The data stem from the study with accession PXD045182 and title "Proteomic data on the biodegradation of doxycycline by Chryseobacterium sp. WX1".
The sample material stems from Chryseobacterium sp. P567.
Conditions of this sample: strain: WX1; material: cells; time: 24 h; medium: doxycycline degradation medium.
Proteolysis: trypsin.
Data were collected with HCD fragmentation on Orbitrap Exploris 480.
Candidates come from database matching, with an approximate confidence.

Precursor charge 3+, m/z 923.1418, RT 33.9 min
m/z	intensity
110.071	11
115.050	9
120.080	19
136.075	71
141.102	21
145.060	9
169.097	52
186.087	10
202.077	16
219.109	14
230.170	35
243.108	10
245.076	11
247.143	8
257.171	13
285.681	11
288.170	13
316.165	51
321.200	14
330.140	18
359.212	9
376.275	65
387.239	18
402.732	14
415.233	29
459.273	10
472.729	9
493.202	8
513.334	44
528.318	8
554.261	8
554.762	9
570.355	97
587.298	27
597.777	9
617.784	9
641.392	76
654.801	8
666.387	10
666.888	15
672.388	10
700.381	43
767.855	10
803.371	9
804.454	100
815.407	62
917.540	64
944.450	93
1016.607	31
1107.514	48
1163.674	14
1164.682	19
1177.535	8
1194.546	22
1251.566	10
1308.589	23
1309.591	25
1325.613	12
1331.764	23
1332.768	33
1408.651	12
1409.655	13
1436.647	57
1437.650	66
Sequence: [+229.1629]-ENNIDEYSGGQPAFVIYAGHK[+229.1629]
Confidence: 99%
Monoisotopic mass: 2766.4019 Da
Explained intensity: 91%
Bonds covered: 18 of 20
Protein match: TIR domain-containing protein (SAMN05421785_101667, A0A1N7KQS3)
Assigned peaks: 376.275 y1, 513.334 y2, 257.171 y2^2, 570.355 y3, 285.681 y3^2, 641.392 y4, 321.200 y4^2, 804.454 y5, 402.732 y5^2, 917.540 y6, 459.273 y6^2, 1016.607 y7, 1163.674 y8, 1331.764 y10, 666.387 y10^2, 359.212 b1, 587.298 b3, 700.381 b4, 815.407 b5, 944.450 b6, 1107.514 b7, 1194.546 b8, 1251.566 b9, 1308.589 b10, 1436.647 b11, 672.388 a4, 1408.651 a11, 115.050 internal GG, 141.102 internal PA-CO, 145.060 internal SG, 169.097 internal PA, 186.087 internal GQ, 243.108 internal GGQ, 245.076 internal DE, 247.143 internal FV, 316.165 internal PAF, 330.140 internal SGGQ, 415.233 internal PAFV, 528.318 internal PAFVI, 110.071 imm. H, 120.080 imm. F, 136.075 imm. Y, 230.170 cleaved tag, 666.888 y10^2+i, 1164.682 y8+i, 1309.591 b10+i, 1332.768 y10+i, 1409.655 a11+i, 1437.650 b11+i